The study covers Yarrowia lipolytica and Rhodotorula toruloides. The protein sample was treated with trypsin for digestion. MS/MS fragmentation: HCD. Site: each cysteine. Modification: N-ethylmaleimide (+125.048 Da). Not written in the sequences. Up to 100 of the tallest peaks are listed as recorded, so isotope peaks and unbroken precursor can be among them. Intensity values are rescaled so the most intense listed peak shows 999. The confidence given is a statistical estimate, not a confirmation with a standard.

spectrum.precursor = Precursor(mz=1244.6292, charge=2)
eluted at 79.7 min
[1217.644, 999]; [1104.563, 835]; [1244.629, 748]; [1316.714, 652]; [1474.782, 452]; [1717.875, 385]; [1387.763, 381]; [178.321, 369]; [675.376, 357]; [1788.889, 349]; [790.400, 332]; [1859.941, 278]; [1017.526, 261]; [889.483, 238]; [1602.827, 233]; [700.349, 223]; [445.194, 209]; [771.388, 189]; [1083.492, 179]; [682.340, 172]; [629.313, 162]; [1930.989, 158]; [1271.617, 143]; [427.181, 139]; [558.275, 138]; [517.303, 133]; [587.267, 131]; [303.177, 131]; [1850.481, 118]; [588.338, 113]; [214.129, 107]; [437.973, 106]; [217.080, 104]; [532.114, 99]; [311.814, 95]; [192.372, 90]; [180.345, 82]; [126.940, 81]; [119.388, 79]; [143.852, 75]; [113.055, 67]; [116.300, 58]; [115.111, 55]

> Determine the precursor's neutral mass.
Applying (m/z − 1.00728) × 2 yields 2487.244 Da.

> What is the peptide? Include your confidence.
* SELDLAAADQSAVLSQVDSATLQR [0.99]

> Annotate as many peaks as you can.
[(217.080, "b2+"), (303.177, "y2+"), (427.181, "b4-H2O+"), (445.194, "b4+"), (517.303, "y4+"), (558.275, "b5+"), (588.338, "y5+"), (629.313, "b6+"), (675.376, "y6+"), (682.340, "b7-H2O+"), (700.349, "b7+"), (771.388, "b8+"), (790.400, "y7+"), (889.483, "y8+"), (1017.526, "y9+"), (1083.492, "b11-H2O+"), (1104.563, "y10+"), (1217.644, "y11+"), (1244.629, "prec++"), (1271.617, "b13+"), (1316.714, "y12+"), (1387.763, "y13+"), (1474.782, "y14+"), (1602.827, "y15+"), (1717.875, "y16+"), (1788.889, "y17+"), (1859.941, "y18+"), (1930.989, "y19+")]